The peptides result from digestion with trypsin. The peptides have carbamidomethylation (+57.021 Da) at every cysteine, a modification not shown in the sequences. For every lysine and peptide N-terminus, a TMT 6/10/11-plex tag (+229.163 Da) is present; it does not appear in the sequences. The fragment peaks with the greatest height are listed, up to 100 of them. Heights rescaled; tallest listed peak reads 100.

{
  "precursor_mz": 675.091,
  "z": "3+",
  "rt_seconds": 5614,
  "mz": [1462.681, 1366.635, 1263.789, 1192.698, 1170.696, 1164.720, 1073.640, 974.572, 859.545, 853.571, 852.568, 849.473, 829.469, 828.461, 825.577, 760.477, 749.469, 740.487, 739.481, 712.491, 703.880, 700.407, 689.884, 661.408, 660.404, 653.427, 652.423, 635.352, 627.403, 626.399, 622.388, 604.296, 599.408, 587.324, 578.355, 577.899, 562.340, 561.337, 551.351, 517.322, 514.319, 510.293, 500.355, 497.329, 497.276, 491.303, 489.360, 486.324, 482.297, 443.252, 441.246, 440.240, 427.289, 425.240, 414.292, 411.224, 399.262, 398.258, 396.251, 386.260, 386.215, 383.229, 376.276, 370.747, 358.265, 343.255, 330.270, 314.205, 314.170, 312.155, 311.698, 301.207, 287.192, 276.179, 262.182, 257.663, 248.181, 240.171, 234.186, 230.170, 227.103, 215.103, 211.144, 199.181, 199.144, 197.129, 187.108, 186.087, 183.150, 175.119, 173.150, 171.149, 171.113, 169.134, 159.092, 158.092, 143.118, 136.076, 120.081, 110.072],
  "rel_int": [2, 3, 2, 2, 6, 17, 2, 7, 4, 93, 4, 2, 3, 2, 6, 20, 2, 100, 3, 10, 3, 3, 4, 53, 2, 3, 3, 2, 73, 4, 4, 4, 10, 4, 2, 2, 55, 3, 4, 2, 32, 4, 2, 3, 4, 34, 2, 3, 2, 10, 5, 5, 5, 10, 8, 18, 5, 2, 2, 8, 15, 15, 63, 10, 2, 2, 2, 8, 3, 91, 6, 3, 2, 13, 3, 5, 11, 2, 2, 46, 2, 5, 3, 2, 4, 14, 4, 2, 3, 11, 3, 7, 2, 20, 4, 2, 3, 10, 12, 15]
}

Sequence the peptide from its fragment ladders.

Precursor neutral mass is 2022.251 Da (m/z 675.091, charge state 3+).

y ions, from the C-terminus, starting at water plus a proton (19.018):
y1 376.276: +357.258 = K(+229.16)
y2 491.303: +115.027 = D
y3 562.340: +71.037 = A
y4 661.408: +99.068 = V
y5 760.477: +99.069 = V
y6 859.545: +99.068 = V
y7 974.572: +115.027 = D
y8 1073.640: +99.068 = V
y9 1170.696: +97.056 = P
How far from the last y ion to MH+? 852.56 = unidentified residues

From the N-terminus, the b series, with one proton (1.007) as its origin:
b1 287.192: +286.185 = G with the terminal +229.16
b2 386.260: +99.068 = V
b3 514.319: +128.059 = Q
b4 627.403: +113.084 = L/I
b5 740.487: +113.084 = L/I
b6 853.571: +113.084 = L/I
b 1164.720: +311.149 = unidentified residues
b 1263.789: +99.069 = V

matched_peptide = GVQLLLPVDVVVADK; calculated_mass = 2022.249 Da. The masses do not tell L from I, so that choice is not read from the ladders.

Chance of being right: 0.99
Marked peaks: 143.118 [internal-VA-28], 169.134 [internal-PV-28], 171.113 [internal-VA], 171.149 [internal-VV-28], 183.150 [internal-LP-28], 187.108 [internal-VD-28], 197.129 [internal-PV], 199.144 [internal-VV], 211.144 [internal-LP], 215.103 [internal-VD], 230.170 [whole tag], 287.192 [b1], 312.155 [internal-PVD], 314.170 [internal-VDV], 358.265 [a2], 376.276 [y1], 386.260 [b2], 411.224 [internal-PVDV], 425.240 [internal-LPVD], 486.324 [a3], 491.303 [y2], 510.293 [internal-PVDVV], 514.319 [b3], 562.340 [y3], 599.408 [a4], 627.403 [b4], 661.408 [y4], 712.491 [a5], 740.487 [b5], 760.477 [y5], 825.577 [a6], 853.571 [b6], 859.545 [y6], 974.572 [y7], 1073.640 [y8], 1164.720 [b9], 1170.696 [y9], 1263.789 [b10]